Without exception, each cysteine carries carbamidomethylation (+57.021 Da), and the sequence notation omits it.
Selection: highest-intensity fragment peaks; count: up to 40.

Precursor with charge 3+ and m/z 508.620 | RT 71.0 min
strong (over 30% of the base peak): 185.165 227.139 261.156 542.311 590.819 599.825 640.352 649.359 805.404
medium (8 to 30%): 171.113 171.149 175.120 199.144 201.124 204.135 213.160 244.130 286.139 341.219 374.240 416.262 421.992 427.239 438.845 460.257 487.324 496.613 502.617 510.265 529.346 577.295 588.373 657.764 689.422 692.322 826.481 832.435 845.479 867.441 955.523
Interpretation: (+27.99)-VVVDKEHTTIIGGK (80%) / something else (20%)
Measured neutral mass: 1522.838 Da
Fragment annotation:
171.113: int. IG
199.144: a(2)
204.135: y(2)
227.139: b(2)
244.130: y(3)-NH3
261.156: y(3)
341.219: int. IIGG
374.240: y(4)
487.324: y(5)
502.617: precursor-H2O^3
510.265: b(9)-H2O^2
542.311: y(10)^2
588.373: y(6)
590.819: y(11)-H2O^2
599.825: y(11)^2
640.352: y(12)-H2O^2
649.359: y(12)^2
689.422: y(7)
826.481: y(8)
955.523: y(9)

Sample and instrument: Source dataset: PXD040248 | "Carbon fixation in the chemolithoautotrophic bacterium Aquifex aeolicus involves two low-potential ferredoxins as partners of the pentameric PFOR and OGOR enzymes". The sample under study is from Aquifex aeolicus. Experimental condition: strain: VF5; material: cells; medium: SME mineral medium with thiosulfate under H2/CO2; time: late exponential phase; extract: total protein extract (5% SDS), S-Trap digestion. Digestion was done with trypsin. Peptides were fragmented with HCD and the spectra were recorded on Q Exactive.